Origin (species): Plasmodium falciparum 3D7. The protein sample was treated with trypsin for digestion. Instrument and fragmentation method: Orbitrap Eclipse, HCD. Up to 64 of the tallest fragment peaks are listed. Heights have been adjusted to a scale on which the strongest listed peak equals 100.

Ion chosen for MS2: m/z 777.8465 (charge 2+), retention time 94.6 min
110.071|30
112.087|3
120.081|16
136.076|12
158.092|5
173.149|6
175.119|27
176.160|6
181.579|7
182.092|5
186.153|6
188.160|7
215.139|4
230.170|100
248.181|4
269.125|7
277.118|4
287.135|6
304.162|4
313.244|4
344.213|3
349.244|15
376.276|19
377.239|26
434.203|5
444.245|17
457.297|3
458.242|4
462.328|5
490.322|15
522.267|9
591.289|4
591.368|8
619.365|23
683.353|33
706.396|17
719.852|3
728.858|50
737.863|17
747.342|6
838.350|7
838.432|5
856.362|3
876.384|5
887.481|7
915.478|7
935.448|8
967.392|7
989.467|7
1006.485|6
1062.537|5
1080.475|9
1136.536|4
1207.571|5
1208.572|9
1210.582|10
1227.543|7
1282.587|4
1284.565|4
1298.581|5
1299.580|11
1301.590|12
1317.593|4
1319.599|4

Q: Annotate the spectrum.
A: 175.119 = y1 +R | 304.162 = y2 +E | 522.267 = y4 +AF | 377.239 = b1 +(+229.16)-F | 490.322 = b2 +I | 619.365 = b3 +E | 706.396 = b4 +S | 158.092 = y1-NH3 | 287.135 = y2-NH3 | 434.203 = y3-NH3 | 591.289 = y5-H3PO4 | 838.350 = y7-H3PO4 | 967.392 = y8-H3PO4 | 1080.475 = y9-H3PO4 | 935.448 = b6-H3PO4 | 1006.485 = b7-H3PO4 | 1282.587 = b9-H3PO4 | 349.244 = a1 | 462.328 = a2 | 591.368 = a3 | 728.858 = precursor-H3PO4++ | 112.087 = imm R-NH3 | 120.081 = imm F | 230.170 = cleaved tag

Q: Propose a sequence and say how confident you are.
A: (+229.16)-FIESC(+57.02)S(+79.97)AFER
Confidence in the match: 99%

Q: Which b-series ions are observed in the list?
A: b1, b2, b3 and b4.

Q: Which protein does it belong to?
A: Heat shock protein 101 (PF3D7_1116800, Q8IIJ8), residues 351 to 360.